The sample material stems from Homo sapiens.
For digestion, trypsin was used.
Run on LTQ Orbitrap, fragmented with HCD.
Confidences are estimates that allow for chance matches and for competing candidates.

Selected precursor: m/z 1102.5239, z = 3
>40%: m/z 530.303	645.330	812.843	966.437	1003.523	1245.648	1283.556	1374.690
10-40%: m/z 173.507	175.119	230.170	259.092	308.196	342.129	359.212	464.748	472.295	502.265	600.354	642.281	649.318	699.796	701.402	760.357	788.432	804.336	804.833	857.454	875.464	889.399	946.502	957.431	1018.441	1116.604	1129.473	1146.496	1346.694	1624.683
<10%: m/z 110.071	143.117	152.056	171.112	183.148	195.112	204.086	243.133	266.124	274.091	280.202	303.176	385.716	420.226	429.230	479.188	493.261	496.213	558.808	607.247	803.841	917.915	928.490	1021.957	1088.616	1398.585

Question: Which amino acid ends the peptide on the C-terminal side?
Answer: Arginine [R].

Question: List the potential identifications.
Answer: [+229.1629]-ELQTSSAGLEEPPLPEDHQEEDDNLQR
Certainty: 99%

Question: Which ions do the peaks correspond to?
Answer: immonium H (110.071); int. GL-28 (143.117); int. GL (171.112); y1 (175.119); int. PP (195.112); cleaved tag (230.170); int. LE (243.133); int. EE (259.092); int. HQ (266.124); y2 (303.176); int. PPL (308.196); int. PED (342.129); b1 (359.212); b2 (472.295); int. PEDH (479.188); y4 (530.303); b3 (600.354); int. PEDHQ (607.247); y10^2 (642.281); y5 (645.330); int. PPLPED (649.318); y11^2 (699.796); b4 (701.402); y6 (760.357); b5 (788.432); y13-18^2 (803.841); y13-17^2 (804.336); y13-17^2 isotope (804.833); y13^2 (812.843); b6-18 (857.454); b6 (875.464); y7 (889.399); y15^2 (917.915); b7-18 (928.490); b7 (946.502); y16-18^2 (957.431); y16^2 (966.437); b8 (1003.523); y8 (1018.441); y17-18^2 (1021.957); a9 (1088.616); b9 (1116.604); y9-17 (1129.473); y9 (1146.496); b10 (1245.648); y10 (1283.556); a11 (1346.694); b11 (1374.690); y11 (1398.585); y13 (1624.683)

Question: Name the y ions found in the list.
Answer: y1, y2, y4, y5, y6, y7, y8, y9, y10, y11, y13, y15 and y16.

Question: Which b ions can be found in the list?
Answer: b1, b2, b3, b4, b5, b6, b7, b8, b9, b10 and b11.

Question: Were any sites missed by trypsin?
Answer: None were missed.